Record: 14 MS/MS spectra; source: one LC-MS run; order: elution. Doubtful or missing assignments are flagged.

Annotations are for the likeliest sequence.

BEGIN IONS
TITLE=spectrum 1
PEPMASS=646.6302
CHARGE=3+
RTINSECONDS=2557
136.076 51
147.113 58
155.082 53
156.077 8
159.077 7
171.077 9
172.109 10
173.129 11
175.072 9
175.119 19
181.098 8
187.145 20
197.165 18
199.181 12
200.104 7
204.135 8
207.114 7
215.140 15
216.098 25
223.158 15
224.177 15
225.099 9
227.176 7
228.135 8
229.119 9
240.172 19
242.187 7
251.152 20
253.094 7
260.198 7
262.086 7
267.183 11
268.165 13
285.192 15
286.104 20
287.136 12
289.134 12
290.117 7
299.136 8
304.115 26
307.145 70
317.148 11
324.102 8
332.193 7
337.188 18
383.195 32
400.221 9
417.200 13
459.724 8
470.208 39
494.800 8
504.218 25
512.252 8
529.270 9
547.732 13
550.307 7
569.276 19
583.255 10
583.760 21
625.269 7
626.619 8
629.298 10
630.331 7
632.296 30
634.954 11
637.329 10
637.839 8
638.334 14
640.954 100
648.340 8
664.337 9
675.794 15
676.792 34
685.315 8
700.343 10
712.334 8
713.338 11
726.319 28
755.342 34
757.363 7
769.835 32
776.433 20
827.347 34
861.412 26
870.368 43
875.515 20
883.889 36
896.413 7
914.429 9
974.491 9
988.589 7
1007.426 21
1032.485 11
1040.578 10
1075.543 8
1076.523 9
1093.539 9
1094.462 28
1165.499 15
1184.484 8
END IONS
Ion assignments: 147.113 y(1) +K; 307.145 y(2) +C(+57.02); 470.208 y(3) +Y; 569.276 y(4) +V; 755.342 y(6) +GE; 870.368 y(7) +D; 1007.426 y(8) +H; 504.218 y(8)++; 1094.462 y(9) +S; 547.732 y(9)++; 1165.499 y(10) +A; 583.255 y(10)++; 675.794 y(12)++ +NA; 726.319 y(13)++ +T; 769.835 y(14)++ +S; 827.347 y(15)++ +D; 883.889 y(16)++ +L; 172.109 b(1) +(+43.01)-K; 285.192 b(2) +L; 400.221 b(3) +D; 289.134 y(2)-H2O; 290.117 y(2)-NH3; 267.183 b(2)-H2O; 268.165 b(2)-NH3; 383.195 b(3)-NH3; 914.429 b(9)-NH3; 583.760 b(11)-NH3++; 676.792 b(13)-NH3++; 640.954 parent-NH3+++; 159.077 int AS; 216.098 int TN; 225.099 int SH; 229.119 int LD; 253.094 int HD; 286.104 int DST-H2O; 287.136 int TNA; 304.115 int DST; 324.102 int YC(+57.02); 417.200 int LDST; 136.076 imm. Y
Potential peptides:
- (+43.01)-KLDSTNAASHDGEVYC(+57.02)K 0.90
PTMs: carbamylation on the N-terminus and carbamidomethylation on C16
Error: +5.3 ppm
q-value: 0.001

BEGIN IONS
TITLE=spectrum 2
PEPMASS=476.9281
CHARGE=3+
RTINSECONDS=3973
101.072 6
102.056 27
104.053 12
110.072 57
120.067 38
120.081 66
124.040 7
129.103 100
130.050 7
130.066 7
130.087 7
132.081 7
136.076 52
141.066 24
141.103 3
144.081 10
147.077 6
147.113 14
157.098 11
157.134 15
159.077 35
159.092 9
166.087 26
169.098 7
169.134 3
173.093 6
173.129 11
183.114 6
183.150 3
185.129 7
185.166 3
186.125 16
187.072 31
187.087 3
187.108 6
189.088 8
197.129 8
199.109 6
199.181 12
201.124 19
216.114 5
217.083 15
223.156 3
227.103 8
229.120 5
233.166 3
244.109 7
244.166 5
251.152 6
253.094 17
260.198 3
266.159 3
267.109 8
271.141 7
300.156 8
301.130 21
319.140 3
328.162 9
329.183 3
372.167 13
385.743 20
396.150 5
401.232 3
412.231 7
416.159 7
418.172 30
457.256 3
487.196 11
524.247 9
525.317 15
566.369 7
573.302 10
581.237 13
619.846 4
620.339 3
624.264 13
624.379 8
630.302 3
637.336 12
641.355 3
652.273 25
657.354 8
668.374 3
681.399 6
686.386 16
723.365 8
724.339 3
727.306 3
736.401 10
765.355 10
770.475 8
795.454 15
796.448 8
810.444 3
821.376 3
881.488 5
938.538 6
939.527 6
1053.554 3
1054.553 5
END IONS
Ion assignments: 120.067 y(1) +T; 573.302 y(5); 686.386 y(6) +L; 186.125 b(2) +GK; 630.302 b(7); 102.056 y(1)-H2O; 173.093 y(2)-H2O; 668.374 y(6)-H2O; 169.098 b(2)-NH3; 159.092 imm. W
Potential peptides:
- GKGWGGSLLRPEAT 0.90
PTMs: none
Error: +7.2 ppm
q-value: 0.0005
From protein: Glutamate dehydrogenase (NEMVEDRAFT_v1g169502, A7SE06)
Residues: 199-212
Organism: Nematostella vectensis

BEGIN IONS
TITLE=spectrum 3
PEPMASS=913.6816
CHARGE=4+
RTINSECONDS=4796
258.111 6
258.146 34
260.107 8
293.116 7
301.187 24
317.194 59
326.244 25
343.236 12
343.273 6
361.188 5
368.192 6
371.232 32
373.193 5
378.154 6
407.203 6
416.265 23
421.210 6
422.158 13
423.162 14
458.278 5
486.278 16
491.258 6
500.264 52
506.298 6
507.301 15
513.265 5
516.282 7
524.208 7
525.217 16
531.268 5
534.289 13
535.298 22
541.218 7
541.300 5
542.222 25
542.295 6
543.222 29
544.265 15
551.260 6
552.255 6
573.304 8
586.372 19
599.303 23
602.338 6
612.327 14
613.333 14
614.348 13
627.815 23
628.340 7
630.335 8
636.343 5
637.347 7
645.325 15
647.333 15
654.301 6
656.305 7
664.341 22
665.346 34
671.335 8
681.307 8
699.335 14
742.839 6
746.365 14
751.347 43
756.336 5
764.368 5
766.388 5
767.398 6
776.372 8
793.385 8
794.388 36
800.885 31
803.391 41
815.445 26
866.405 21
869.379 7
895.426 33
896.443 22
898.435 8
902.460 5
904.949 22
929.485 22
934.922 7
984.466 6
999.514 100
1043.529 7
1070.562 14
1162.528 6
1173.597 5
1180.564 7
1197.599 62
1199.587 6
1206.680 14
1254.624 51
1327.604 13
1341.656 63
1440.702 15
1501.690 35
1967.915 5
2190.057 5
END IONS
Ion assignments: 301.187 y(3) +PGK; 516.282 y(5) +TN; 645.325 y(6) +E; 746.365 y(7) +T; 803.391 y(8) +G; 902.460 y(9) +V; 999.514 y(10) +P; 500.264 y(10)++; 1070.562 y(11) +A; 1199.587 y(12) +E; 664.341 y(13)++ +Q; 407.203 b(3) +YKD; 934.922 b(16)++; 1967.915 b(17) +V; 984.466 b(17)++; 1162.528 b(22)++; 491.258 y(10)-H2O++; 776.372 y(16)-H2O++; 869.379 b(15)-NH3++; 258.146 int VGT
Potential peptides:
- YKDGNLQVC(+57.02)NGNEYVNVGGNAGQEAPVGTETNPGK at M+1 0.85
PTMs: carbamidomethylation on C9
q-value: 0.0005

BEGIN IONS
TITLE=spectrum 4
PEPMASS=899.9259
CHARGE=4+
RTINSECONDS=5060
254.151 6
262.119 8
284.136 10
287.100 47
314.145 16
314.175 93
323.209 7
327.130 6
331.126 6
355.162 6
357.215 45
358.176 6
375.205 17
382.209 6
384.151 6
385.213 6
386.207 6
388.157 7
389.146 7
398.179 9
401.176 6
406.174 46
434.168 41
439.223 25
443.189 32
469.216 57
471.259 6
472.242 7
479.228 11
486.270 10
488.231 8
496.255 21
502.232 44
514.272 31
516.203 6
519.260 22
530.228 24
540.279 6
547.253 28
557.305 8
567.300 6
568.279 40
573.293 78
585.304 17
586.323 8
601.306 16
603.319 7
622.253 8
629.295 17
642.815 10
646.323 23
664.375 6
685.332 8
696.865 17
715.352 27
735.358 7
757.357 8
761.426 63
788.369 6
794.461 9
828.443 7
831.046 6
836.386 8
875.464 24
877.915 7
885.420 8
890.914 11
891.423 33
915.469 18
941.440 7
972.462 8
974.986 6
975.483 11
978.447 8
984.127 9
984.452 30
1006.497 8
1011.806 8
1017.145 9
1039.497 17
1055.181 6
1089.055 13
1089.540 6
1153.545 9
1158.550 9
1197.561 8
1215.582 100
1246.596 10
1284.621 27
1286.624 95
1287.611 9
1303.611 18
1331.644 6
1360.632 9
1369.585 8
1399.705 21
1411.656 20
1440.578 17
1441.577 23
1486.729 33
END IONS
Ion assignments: 439.223 y(3) +YEK; 664.375 y(5) +PK; 761.426 y(6) +P; 875.464 y(7) +N; 1006.497 y(8) +M; 974.986 y(16)++; 1039.497 y(17)++ +E; 1153.545 y(19)++ +EV; 1303.611 y(22)++ +DGQ; 1360.632 y(23)++ +N; 984.127 y(25)+++ +ET; 1017.145 y(26)+++ +V; 885.420 y(30)++++; 287.100 b(3) +GDN; 434.168 b(4) +F; 547.253 b(5) +L; 646.323 b(6) +V; 1246.596 y(10)-NH3; 788.369 y(13)-H2O++; 530.228 b(5)-NH3; 629.295 b(6)-NH3; 757.357 b(7)-H2O; 972.462 b(9)-H2O; 406.174 a(4); 519.260 a(5); 323.209 int PPK; 331.126 int TND; 358.176 int KND; 375.205 int NFL; 486.270 int PPKY; 975.483 y(16)++ isotope
Potential peptides:
- GDNFLVETNDGQEVEINKNDTEQMNPPKYEK at M+1 0.85
PTMs: none
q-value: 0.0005

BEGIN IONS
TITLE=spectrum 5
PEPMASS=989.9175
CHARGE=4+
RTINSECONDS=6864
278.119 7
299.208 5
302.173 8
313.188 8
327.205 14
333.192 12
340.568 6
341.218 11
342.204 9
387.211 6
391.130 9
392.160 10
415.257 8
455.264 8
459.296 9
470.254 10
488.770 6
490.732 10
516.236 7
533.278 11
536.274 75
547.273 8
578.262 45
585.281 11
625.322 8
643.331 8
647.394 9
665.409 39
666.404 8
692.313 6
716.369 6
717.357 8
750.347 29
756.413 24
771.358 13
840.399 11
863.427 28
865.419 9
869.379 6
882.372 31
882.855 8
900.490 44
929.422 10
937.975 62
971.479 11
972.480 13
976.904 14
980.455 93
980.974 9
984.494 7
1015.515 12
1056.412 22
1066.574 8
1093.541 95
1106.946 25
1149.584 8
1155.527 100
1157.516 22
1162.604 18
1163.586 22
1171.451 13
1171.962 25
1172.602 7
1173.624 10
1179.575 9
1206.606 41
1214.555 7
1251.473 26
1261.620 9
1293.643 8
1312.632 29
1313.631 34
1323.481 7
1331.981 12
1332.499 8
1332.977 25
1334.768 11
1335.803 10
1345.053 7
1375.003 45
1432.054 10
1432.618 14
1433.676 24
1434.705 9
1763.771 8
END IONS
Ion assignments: 333.192 y(2) +WK; 470.254 y(3) +H; 585.281 y(4) +D; 771.358 y(5) +W; 929.422 y(7) +SA; 1155.527 y(9) +PE; 578.262 y(9)++; 1432.618 y(12) +GGY; 516.236 y(13)+++ +N; 882.372 y(15)++ +GC(+57.02); 1056.412 y(18)++ +C(+57.02)GM; 1106.946 y(19)++ +T; 1171.451 y(20)++ +E; 1251.473 y(21)++ +C(+57.02); 1375.003 y(23)++ +SC(+57.02); 865.419 b(8); 980.455 b(9) +D; 490.732 b(9)++; 1093.541 b(10) +L; 547.273 b(10)++; 1206.606 b(11) +L; 1293.643 b(12) +S; 342.204 int DLL; 391.130 int C(+57.02)ET; 392.160 int NGGY; 1171.962 y(20)++ isotope
Potential peptides:
- VMPHISAEDLLSC(+57.02)C(+57.02)ETC(+57.02)GMGC(+57.02)NGGYPESAWDHWK at M+2 0.99
PTMs: carbamidomethylation on C13, carbamidomethylation on C14, carbamidomethylation on C17 and carbamidomethylation on C21
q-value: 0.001
From protein: Peptidase C1A papain C-terminal domain-containing protein (NEMVEDRAFT_v1g191860, A7SNX0)
Residues: 53-86
Organism: Nematostella vectensis

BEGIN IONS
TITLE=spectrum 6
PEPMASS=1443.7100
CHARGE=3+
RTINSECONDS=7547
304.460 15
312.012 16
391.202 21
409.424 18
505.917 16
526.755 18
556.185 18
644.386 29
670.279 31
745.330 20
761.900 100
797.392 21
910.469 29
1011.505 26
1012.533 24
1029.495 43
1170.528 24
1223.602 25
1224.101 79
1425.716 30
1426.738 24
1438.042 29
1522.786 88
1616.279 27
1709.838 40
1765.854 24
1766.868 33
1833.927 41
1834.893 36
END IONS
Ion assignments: 1425.716 y(12); 1522.786 y(13) +P; 761.900 y(13)++; 1766.868 y(15) +EN(+0.98); 1709.838 y(30)++; 391.202 b(3) +NIY; 797.392 b(6) +KDY; 910.469 b(7) +I; 1011.505 b(8) +T
Potential peptides:
- NIYKDYITSPEDGYDVSLLFDLEN(+0.98)PPPESEREQVINK at M+1 0.60

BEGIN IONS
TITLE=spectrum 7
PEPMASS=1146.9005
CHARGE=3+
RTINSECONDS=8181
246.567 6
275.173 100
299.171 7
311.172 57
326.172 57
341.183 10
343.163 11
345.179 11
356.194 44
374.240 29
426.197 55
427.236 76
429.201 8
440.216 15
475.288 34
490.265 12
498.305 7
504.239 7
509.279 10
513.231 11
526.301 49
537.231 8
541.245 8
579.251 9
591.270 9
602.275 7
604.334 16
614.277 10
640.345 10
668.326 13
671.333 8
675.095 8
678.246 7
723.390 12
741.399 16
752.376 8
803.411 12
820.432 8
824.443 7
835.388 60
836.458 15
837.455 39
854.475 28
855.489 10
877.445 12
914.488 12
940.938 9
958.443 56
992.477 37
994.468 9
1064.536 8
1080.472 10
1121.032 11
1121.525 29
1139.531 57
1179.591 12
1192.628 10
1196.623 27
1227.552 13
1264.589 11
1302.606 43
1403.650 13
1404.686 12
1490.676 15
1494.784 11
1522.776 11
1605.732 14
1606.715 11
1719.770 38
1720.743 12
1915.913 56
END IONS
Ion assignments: 275.173 y(3) +AGK; 374.240 y(4) +V; 475.288 y(5) +T; 604.334 y(6) +E; 877.445 y(8) +C(+57.02)L; 992.477 y(9) +D; 1139.531 y(10) +F; 1302.606 y(11) +Y; 1403.650 y(12) +T; 1490.676 y(13) +S; 1605.732 y(14) +D; 1719.770 y(15) +N; 958.443 y(17)++ +PV; 1121.032 y(20)++ +PVE; 356.194 b(3) +NIQ; 427.236 b(4) +A; 526.301 b(5) +V; 640.345 b(6) +N; 741.399 b(7) +T; 854.475 b(8) +I; 1196.623 b(11) +LDN; 1121.525 y(10)-H2O; 509.279 b(5)-NH3; 723.390 b(7)-H2O; 836.458 b(8)-H2O; 837.455 b(8)-NH3; 1179.591 b(11)-NH3; 498.305 a(5); 299.171 int QAV; 311.172 int NPV; 326.172 int PVE; 343.163 int LDN; 426.197 int DNPV; 440.216 int LDNP; 513.231 int PVNDS; 614.277 int PVNDST
Potential peptides:
- NIQAVNTILDNPVEPVNDSTYFDC(+57.02)LETVAGK at M+2 0.98
PTMs: carbamidomethylation on C24
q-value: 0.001
From protein: Talin (NEMVEDRAFT_v1g159935, A7RL15)
Residues: 1385-1415
Organism: Nematostella vectensis

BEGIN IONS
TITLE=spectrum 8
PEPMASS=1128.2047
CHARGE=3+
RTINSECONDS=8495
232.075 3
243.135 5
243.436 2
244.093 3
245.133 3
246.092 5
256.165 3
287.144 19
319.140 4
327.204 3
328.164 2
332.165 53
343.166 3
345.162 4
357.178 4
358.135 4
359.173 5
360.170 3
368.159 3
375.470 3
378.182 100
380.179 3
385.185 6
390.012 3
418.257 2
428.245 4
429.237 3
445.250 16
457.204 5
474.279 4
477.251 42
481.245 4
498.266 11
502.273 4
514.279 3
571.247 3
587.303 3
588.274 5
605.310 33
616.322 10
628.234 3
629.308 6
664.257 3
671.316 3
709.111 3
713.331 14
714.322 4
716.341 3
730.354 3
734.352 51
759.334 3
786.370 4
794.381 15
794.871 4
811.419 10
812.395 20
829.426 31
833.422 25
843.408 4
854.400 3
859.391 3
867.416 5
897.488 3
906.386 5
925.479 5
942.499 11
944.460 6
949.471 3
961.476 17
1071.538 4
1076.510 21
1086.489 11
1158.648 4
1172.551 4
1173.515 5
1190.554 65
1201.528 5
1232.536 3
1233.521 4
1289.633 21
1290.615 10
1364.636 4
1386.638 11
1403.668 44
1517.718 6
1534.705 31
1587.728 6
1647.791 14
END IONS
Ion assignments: 378.182 y(3) +C(+57.02)AK; 477.251 y(4) +V; 605.310 y(5) +Q; 734.352 y(6) +E; 833.422 y(7) +V; 961.476 y(8) +Q; 481.245 y(8)++; 1076.510 y(9) +D; 1190.554 y(10) +N; 1289.633 y(11) +V; 1403.668 y(12) +N; 1534.705 y(13) +M; 1647.791 y(14) +L; 332.165 b(3) +SLM; 445.250 b(4) +I; 502.273 b(5) +G; 616.322 b(6) +N; 730.354 b(7) +N; 829.426 b(8) +V; 1587.728 b(15); 360.170 y(3)-H2O; 716.341 y(6)-H2O; 944.460 y(8)-NH3; 1172.551 y(10)-H2O; 1173.515 y(10)-NH3; 1386.638 y(12)-NH3; 713.331 b(7)-NH3; 811.419 b(8)-H2O; 812.395 b(8)-NH3; 925.479 b(9)-NH3; 474.279 a(5); 232.075 int C(+57.02)A; 243.135 int IE; 244.093 int EN; 245.133 int LM; 246.092 int MN; 319.140 int NGF; 327.204 int NVI; 328.164 int NNV; 345.162 int MNV; 357.178 int QVE; 358.135 int NDQ; 359.173 int LMN; 385.185 int GNNV; 457.204 int VNDQ
Potential peptides:
- SLMIGNNVIEDTENGFLMNVNDQVEQVC(+57.02)AK at M+1 0.85
- SLMIGNNVIEDTEN(+0.98)GFLMNVNDQVEQVC(+57.02)AK 0.10
Deamidation and a 13C precursor both add about 1 Da.
PTMs: carbamidomethylation on C28
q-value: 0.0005
From protein: Palmitoyl-protein thioesterase 1 (NEMVEDRAFT_v1g187212, A7S9F2)
Residues: 29-58
Organism: Nematostella vectensis

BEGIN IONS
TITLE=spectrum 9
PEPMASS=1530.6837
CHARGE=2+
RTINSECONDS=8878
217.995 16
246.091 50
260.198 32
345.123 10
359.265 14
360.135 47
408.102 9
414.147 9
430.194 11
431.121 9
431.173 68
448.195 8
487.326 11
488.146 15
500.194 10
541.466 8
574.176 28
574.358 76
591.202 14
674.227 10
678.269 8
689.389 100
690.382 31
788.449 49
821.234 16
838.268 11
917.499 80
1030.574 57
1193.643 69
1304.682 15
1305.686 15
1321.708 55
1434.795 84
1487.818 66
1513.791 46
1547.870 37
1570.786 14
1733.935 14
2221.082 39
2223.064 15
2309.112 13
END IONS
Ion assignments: 260.198 y(2) +IK; 359.265 y(3) +V; 487.326 y(4) +Q; 574.358 y(5) +S; 689.389 y(6) +D; 788.449 y(7) +V; 917.499 y(8) +E; 1030.574 y(9) +L; 1193.643 y(10) +Y; 1321.708 y(11) +Q; 1434.795 y(12) +L; 1547.870 y(13) +L; 1733.935 y(14) +W; 2221.082 y(18); 246.091 b(2) +NM; 360.135 b(3) +N; 431.173 b(4) +A; 591.202 b(5) +C(+57.02); 838.268 b(7) +C(+57.02)S; 1304.682 y(11)-NH3; 414.147 b(4)-NH3; 574.176 b(5)-NH3; 821.234 b(7)-NH3; 345.123 int C(+57.02)SP; 408.102 int C(+57.02)C(+57.02)S; 430.194 int VDSQ; 488.146 int PDC(+57.02)D; 674.227 int PDC(+57.02)DW; 1305.686 y(11)-NH3 isotope
Potential peptides:
- NMNAC(+57.02)C(+57.02)SPDC(+57.02)DWLLQYLEVDSQVIK at M+2 0.99
PTMs: carbamidomethylation on C5, carbamidomethylation on C6 and carbamidomethylation on C10
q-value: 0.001
From protein: Uncharacterized protein (NEMVEDRAFT_v1g247411, A7SU27)
Residues: 117-141
Organism: Nematostella vectensis

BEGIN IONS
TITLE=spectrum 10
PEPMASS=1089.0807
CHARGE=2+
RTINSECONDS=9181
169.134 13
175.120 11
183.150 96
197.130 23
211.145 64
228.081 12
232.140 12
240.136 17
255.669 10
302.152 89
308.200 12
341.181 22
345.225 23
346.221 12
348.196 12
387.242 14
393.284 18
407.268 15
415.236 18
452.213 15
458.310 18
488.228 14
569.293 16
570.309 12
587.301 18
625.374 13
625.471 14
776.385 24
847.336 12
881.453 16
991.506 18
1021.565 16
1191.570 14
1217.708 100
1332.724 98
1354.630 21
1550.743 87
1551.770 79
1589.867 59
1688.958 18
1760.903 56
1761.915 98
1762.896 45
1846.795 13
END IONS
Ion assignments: 175.120 y(1) +R; 232.140 y(2) +G; 345.225 y(3) +I; 458.310 y(4) +I; 1021.565 y(9); 1217.708 y(11) +PV; 1332.724 y(12) +D; 1589.867 y(15) +GTV; 488.228 b(5); 587.301 b(6) +V; 240.136 b(3)-H2O; 341.181 b(4)-H2O; 569.293 b(6)-H2O
Potential peptides:
- GTVTEVGTVDPVSDFLTIIGR at M+1 0.90
PTMs: none
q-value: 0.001
From protein: Ku domain-containing protein (NEMVEDRAFT_v1g245417, A7SI21)
Residues: 391-411
Organism: Nematostella vectensis

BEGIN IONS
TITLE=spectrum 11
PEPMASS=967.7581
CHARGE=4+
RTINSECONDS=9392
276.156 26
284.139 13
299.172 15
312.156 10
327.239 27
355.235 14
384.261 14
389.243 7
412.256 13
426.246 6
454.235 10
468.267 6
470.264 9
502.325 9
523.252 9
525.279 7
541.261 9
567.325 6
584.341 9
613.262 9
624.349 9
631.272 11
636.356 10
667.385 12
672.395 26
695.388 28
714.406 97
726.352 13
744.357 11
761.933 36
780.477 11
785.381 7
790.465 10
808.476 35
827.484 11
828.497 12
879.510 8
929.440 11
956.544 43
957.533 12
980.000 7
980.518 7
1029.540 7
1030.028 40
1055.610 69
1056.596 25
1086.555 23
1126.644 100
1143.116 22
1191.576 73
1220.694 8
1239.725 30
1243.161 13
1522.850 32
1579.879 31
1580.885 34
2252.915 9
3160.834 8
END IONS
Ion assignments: 672.395 y(6); 1029.540 y(9) +DLE; 1030.028 y(18)++; 1086.555 y(19)++ +L; 1143.116 y(20)++ +I; 1243.161 y(22)++ +SI; 470.264 b(5); 929.440 b(9)
Potential peptides:
- VAEGLGEC(+57.02)LPNLESIILTNNAMQELKDLEPLESVK at M+1 0.55

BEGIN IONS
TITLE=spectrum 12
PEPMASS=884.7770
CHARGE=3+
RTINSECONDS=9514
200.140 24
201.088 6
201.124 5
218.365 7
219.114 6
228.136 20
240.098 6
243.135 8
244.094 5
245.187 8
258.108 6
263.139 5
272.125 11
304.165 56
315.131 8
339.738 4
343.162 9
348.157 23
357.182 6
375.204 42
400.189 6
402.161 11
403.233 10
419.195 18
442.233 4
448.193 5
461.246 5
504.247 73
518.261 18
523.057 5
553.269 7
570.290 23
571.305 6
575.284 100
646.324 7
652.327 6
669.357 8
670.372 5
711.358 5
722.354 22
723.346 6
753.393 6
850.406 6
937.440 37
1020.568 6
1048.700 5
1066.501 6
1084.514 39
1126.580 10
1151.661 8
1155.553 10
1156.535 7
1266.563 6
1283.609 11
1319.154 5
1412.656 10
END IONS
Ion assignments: 304.165 y(2) +ER; 403.233 y(3) +V; 518.261 y(4) +D; 575.284 y(5) +G; 722.354 y(6) +F; 850.406 y(7) +Q; 937.440 y(8) +S; 1084.514 y(9) +F; 1155.553 y(10) +A; 1283.609 y(11) +Q; 1412.656 y(12) +E; 228.136 b(2) +NL; 343.162 b(3) +D; 570.290 b(5) +NL; 669.357 b(6) +V; 1126.580 b(10); 1066.501 y(9)-H2O; 553.269 b(5)-NH3; 652.327 b(6)-NH3; 753.393 b(7)-NH3; 200.140 a(2); 201.124 int VT; 219.114 int AF; 240.098 int EQ-H2O; 243.135 int EL; 244.094 int NE; 258.108 int EQ; 272.125 int GDV; 357.182 int NEL; 419.195 int FGDV; 442.233 int DNLV
Potential peptides:
- NLDNLVTNELLEQAFSQFGDVER at M+1 0.99
PTMs: none
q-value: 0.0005
From protein: RRM domain-containing protein (NEMVEDRAFT_v1g112507, A7SBS2)
Residues: 89-111
Organism: Nematostella vectensis

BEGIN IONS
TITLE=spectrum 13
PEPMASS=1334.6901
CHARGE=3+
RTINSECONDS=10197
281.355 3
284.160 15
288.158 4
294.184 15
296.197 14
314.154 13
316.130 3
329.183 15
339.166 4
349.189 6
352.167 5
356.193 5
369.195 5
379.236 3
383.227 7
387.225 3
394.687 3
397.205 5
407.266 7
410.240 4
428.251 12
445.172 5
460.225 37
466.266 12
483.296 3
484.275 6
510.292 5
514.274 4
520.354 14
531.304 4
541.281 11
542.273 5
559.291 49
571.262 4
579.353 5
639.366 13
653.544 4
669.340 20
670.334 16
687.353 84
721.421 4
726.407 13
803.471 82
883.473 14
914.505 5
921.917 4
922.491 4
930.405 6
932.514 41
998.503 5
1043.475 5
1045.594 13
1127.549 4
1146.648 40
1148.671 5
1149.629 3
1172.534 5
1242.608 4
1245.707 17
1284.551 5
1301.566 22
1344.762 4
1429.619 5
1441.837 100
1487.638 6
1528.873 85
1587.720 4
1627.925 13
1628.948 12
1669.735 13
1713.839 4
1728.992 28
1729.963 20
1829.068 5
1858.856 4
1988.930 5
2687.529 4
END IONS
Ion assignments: 294.184 y(2) +FK; 407.266 y(3) +I; 520.354 y(4) +I; 803.471 y(7) +PAD; 932.514 y(8) +E; 1045.594 y(9) +L; 1146.648 y(10) +T; 1245.707 y(11) +V; 1344.762 y(12) +V; 1441.837 y(13) +P; 721.421 y(13)++; 1528.873 y(14) +S; 1627.925 y(15) +V; 1728.992 y(16) +T; 460.225 b(4); 559.291 b(5) +V; 687.353 b(6) +Q; 883.473 b(8) +PV; 998.503 b(9) +D; 1127.549 b(10) +E; 1858.856 b(16); 914.505 y(8)-H2O; 314.154 b(3)-H2O; 541.281 b(5)-H2O; 542.273 b(5)-NH3; 669.340 b(6)-H2O; 670.334 b(6)-NH3; 284.160 int VSP; 288.158 int TVS; 296.197 int PVV; 316.130 int EW; 329.183 int SLQ; 356.193 int QVQ; 387.225 int VTVS; 428.251 int SLQV; 445.172 int EEW; 510.292 int PADII
Potential peptides:
- MSLQVQPVDENFNNLEEWVTVSPVVTLEPADIIFK at M+1 0.85
- MSLQVQPVDENFNN(+0.98)LEEWVTVSPVVTLEPADIIFK 0.05
Deamidation and a 13C precursor both add about 1 Da.
PTMs: none
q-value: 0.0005

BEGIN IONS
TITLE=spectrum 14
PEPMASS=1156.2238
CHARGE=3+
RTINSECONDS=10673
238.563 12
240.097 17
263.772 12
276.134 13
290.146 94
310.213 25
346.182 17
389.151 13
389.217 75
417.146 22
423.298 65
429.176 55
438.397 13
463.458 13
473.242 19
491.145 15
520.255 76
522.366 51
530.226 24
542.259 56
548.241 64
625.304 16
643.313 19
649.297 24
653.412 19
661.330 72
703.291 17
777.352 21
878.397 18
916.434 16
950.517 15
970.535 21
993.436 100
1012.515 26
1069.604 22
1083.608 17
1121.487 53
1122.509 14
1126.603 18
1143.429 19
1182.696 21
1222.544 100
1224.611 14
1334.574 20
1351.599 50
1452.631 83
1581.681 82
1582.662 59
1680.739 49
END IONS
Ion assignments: 290.146 y(2) +DR; 389.217 y(3) +V; 520.255 y(4) +M; 649.297 y(5) +E; 777.352 y(6) +Q; 878.397 y(7) +T; 993.436 y(8) +D; 1121.487 y(9) +Q; 1222.544 y(10) +T; 1351.599 y(11) +E; 1452.631 y(12) +T; 1581.681 y(13) +E; 1680.739 y(14) +V; 548.241 b(5); 661.330 b(6) +L; 970.535 b(9) +PVL; 1083.608 b(10) +L; 1182.696 b(11) +V; 1334.574 y(11)-NH3; 530.226 b(5)-H2O; 643.313 b(6)-H2O; 310.213 int LPV; 346.182 int TML; 389.151 int QEM; 423.298 int LPVL; 473.242 int LVME; 491.145 int MEDD; 522.366 int PVLLV; 653.412 int PVLLVM
Potential peptides:
- LDSTMLPVLLVMEDDIVETETQDTQEMVDR at M+1 0.99
PTMs: none
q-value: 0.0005
From protein: Uncharacterized protein (NEMVEDRAFT_v1g203643, A7RXK8)
Residues: 64-93
Organism: Nematostella vectensis

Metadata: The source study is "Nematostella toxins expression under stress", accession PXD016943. The origin of the sample is Nematostella vectensis. The study asks how abiotic stress affects venom (toxin) production in the sea anemone Nematostella vectensis from populations along a latitudinal cline. For proteomics, female polyps from a Massachusetts and a North Carolina population were exposed to a combined stress (heat, salinity, UV) or kept at control conditions, and their proteomes were compared by label-free quantification, with control and stress samples run in pairs and technical triplicates. Recorded for this sample: material: whole polyps (3 females pooled); strain: North Carolina population; treatment: control (20 °C, normal conditions). Proteolytic enzyme: trypsin. Fragmentation: HCD; instrument: Q Exactive.